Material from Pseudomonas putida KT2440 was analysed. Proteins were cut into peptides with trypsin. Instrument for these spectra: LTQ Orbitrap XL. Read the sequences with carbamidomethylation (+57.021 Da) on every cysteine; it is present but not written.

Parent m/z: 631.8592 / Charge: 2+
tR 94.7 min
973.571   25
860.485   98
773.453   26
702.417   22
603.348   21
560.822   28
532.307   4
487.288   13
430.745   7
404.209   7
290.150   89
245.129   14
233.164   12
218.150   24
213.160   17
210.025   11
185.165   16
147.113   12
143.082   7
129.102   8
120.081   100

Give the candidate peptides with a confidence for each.
AAFLSAVAKGEAK
Confidence in the match: very high

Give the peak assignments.
* 120.081 = Imm-F
* 129.102 = y_1-H2O
* 143.082 = b_2
* 147.113 = y_1
* 218.150 = y_2
* 290.150 = b_3
* 404.209 = y_4
* 430.745 = y_9++
* 487.288 = y_10++
* 532.307 = y_5
* 560.822 = y_11++
* 603.348 = y_6
* 702.417 = y_7
* 773.453 = y_8
* 860.485 = y_9
* 973.571 = y_10

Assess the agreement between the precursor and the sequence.
Computed m/z 631.8588, giving +0.6 ppm error.

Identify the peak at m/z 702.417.
m/z 702.417 = y_7; the last 7 residues (VAKGEAK), charge 1+.

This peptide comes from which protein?
Aconitate hydratase B (acnB, Q88KF1), residues 65 to 77.

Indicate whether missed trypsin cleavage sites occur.
1, located after K9.